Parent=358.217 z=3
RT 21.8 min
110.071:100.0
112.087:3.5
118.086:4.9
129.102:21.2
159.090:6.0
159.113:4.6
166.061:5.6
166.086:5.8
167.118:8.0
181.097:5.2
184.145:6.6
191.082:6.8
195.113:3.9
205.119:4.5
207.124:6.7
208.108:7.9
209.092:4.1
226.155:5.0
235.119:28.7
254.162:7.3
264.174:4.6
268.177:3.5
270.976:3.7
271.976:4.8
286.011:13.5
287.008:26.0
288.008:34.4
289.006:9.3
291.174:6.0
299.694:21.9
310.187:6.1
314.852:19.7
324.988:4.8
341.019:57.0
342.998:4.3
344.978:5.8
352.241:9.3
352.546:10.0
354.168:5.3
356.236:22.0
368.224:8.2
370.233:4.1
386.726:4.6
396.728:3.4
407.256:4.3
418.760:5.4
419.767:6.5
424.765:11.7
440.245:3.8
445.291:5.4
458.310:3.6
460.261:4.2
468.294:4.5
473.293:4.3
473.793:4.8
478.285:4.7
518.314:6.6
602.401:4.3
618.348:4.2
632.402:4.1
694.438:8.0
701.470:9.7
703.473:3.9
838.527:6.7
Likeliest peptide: HPHLRKVSV
Chance of being right: 0.99
Modified residues: none | Elemental formula: C48H81N17O11 | Monoisotopic mass: 1071.6301 Da | Share of listed intensity explained: 31% | Protein match: Neurofibromin (NF1, P21359) | Taxon: Homo sapiens | Precursor neutral mass: 1071.629 Da
Peak assignments: y1 (118.086) | y2 (205.119) | y6 (701.470) | y7 (838.527) | y7²⁺ (419.767) | y8²⁺ (468.294) | b2 (235.119) | b8²⁺ (478.285) | b3-H2O (354.168) | a2 (207.124) | precursor-NH3³⁺ (352.546) | PHLRK internal (632.402) | Imm-H (110.071) | Imm-R-NH3 (112.087)

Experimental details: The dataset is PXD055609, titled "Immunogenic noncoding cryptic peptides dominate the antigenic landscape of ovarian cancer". The sample material stems from Homo sapiens. The sample: clinical group: metastatic ovarian cancer; extract: HLA class I immunopeptidome. These peptides were analyzed without prior protease digestion. Data were collected with HCD fragmentation on Orbitrap Eclipse.